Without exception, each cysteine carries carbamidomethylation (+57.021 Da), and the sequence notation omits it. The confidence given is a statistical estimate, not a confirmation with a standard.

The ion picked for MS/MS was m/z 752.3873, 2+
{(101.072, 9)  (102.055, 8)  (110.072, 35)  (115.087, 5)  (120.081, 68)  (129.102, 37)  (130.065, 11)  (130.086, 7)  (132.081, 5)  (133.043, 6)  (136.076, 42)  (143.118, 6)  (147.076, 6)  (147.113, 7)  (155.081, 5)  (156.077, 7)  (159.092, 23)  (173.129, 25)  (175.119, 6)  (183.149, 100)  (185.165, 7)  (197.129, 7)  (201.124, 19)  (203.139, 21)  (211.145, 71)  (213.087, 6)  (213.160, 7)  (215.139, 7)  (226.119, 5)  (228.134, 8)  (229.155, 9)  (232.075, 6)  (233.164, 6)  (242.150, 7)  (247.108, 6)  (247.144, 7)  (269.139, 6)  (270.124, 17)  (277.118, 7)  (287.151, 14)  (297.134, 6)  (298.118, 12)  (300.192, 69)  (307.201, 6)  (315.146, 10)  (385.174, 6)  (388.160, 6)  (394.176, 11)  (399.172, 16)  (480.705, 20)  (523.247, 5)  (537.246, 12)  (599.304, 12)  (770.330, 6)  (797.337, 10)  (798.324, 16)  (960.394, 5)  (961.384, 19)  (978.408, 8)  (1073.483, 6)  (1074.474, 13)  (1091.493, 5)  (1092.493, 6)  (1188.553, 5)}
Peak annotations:
  203.139 y2 +LA
  300.192 y3 +P
  315.146 b2 +QW
  978.408 b7
  1091.493 b8 +L
  297.134 b2-18
  298.118 b2-17
  797.337 b6-18
  798.324 b6-17
  399.172 b6-18^2
  960.394 b7-18
  961.384 b7-17
  480.705 b7-18^2
  1073.483 b8-18
  1074.474 b8-17
  537.246 b8-18^2
  101.072 a1
  287.151 a2
  183.149 LP-28 internal
  211.145 LP internal
  277.118 FE internal
  388.160 SHY internal
  102.055 imm. E
  110.072 imm. H
  120.081 imm. F
  136.076 imm. Y
  159.092 imm. W
  1092.493 b8 13C
Best match: QWFESHYLLPLA, 75%; anything else, 25%
Observed mass: 1502.760 Da

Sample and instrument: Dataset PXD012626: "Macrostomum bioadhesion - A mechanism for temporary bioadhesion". Species of origin: Macrostomum lignano. Experimental condition: strain: DV1. The proteins had been digested by trypsin. The instrument was Q Exactive, and the fragmentation method was HCD.